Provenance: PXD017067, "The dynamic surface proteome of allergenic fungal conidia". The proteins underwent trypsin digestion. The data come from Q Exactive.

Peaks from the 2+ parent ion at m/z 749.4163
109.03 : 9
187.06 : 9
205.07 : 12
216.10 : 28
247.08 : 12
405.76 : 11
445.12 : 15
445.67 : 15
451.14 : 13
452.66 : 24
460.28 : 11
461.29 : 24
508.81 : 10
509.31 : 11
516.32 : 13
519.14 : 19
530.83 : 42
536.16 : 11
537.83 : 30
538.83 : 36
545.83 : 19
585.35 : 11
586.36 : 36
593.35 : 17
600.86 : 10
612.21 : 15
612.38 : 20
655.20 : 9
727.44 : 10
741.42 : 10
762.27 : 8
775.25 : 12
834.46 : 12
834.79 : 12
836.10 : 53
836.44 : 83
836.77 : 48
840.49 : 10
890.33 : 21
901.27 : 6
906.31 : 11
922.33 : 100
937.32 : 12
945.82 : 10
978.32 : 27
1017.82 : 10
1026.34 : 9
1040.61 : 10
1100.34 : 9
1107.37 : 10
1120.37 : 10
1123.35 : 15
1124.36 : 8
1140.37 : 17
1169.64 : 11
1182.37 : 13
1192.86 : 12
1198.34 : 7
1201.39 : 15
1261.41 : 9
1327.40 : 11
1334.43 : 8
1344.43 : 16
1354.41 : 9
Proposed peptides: {"SQLESLVEPLINR": "high"}
PTMs: none
Chemical formula: C65H112N18O22
Precursor mass error: -1.2 ppm
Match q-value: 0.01
Precursor neutral mass: 1496.818 Da
Residues the ladder does not order: S1-Q2, S5-L6, P9-R13
Explained peaks:
mz,ion
612.38,y5
741.42,y6
840.49,y7
1040.61,y9
1169.64,y10
216.10,b2